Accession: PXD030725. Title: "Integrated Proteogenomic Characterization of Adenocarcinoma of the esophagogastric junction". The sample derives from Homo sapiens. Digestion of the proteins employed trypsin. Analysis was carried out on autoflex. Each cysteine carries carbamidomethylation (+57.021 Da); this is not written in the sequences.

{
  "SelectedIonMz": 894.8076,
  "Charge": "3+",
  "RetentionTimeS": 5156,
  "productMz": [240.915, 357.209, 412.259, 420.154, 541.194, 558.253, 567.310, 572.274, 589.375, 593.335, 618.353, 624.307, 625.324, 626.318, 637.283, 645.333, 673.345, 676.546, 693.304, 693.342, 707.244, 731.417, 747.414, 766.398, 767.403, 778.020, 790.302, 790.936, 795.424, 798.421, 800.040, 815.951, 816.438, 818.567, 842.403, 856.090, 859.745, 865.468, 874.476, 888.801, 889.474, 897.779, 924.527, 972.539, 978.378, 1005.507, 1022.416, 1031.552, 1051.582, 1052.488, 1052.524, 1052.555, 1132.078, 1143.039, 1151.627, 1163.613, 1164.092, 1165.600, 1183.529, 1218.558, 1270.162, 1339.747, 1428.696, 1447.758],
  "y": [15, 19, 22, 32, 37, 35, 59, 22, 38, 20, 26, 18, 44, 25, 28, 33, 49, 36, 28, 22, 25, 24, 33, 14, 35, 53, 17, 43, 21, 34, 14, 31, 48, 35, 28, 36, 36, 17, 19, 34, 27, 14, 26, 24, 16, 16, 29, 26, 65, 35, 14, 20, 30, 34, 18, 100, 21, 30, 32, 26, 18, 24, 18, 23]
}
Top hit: DLKPENILLDSVGHVVLTDFGLCK (confidence 90%)
Mods: only the fixed ones; Elemental formula: C120H196N30O37S; Monoisotopic mass: 2681.4098 Da; Precursor mass error: -3.3 ppm; Bonds covered: 9 of 23; Protein: Serine/threonine-protein kinase Sgk3 (SGK3, Q96BR1); Residues: 286-309; Protein's organism: Homo sapiens; Precursor neutral mass: 2681.401 Da; Order not shown by the fragments: D1-K3, P4-D10, S11-V12, G13-H14, L17-T18, F20-G21, L22-K24
Annotated peaks: y5 (624.307) | y9 (1052.555) | y12(2+) +GHV (673.345) | y21(2+) (1163.613) | b3 +DLK (357.209) | b10 (1151.627) | b14(2+) (766.398) | b15(2+) +V (815.951) | b16(2+) +V (865.468) | b18(2+) +LT (972.539) | b21(2+) +DFG (1132.078) | b10-H2O(2+) (567.310) | precursor-H2O(3+) (888.801)